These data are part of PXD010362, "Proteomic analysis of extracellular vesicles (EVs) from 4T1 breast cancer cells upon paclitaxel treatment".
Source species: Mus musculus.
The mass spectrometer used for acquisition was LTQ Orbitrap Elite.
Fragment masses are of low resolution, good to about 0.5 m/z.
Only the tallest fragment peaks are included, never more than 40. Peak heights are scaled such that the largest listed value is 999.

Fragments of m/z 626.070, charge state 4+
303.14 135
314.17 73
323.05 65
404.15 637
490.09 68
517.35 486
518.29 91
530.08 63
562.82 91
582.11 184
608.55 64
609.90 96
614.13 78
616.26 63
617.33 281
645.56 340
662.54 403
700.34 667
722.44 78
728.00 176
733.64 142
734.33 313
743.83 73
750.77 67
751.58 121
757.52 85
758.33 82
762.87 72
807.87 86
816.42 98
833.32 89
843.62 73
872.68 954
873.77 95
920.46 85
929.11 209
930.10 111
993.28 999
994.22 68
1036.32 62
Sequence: unidentified
Observed mass: 2500.251 Da